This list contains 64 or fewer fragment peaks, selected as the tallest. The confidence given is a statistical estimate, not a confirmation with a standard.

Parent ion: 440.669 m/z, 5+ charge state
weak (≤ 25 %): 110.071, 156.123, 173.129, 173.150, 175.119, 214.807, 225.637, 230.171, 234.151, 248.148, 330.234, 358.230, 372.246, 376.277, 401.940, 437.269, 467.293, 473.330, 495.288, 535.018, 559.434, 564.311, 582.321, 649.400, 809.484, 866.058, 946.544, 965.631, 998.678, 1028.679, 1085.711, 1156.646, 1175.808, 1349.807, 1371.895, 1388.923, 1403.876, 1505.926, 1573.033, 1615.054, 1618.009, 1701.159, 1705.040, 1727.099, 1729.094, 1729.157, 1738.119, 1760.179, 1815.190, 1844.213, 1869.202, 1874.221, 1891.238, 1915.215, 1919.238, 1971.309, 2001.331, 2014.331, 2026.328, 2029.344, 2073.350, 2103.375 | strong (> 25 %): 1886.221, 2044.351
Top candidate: (tmt)-QHSITK(tmt)NTAK(tmt)LDR (prob. 0.90)
PTMs: a TMT 6/10/11-plex tag on the N-terminus, a TMT 6/10/11-plex tag on K6 and a TMT 6/10/11-plex tag on K10
Formula: C87[13C]12H170N25[15N]3O27
Bond coverage: 5 of 12
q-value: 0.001
Observed mass: 2198.309 Da
Identified fragments: 175.12 y1; 1403.88 y8; 1618.01 y10; 1705.04 y11; 358.23 b1; 495.29 b2; 248.15 b2++; 582.32 b3; 564.31 b3-H2O; 330.23 a1; 467.29 a2; 437.27 prec-NH3^5; 110.07 imm H; 230.17 intact tag

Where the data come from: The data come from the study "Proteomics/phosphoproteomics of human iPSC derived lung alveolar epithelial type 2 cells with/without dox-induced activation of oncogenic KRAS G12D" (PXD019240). Species of origin: Homo sapiens. Sample conditions: strain: iPSC line with NKX2-1 GFP and SFTPC tdTomato reporters; material: iPSC-derived alveolar epithelial type 2 cells; genotype: doxycycline-inducible KRAS G12D in AAVS1; extract: whole proteome; tmt mix: doxycycline vs vehicle. Proteolysis: trypsin. The mass spectrometer used for acquisition was Q Exactive HF-X. Note that fragments of known charge are reported as if singly charged.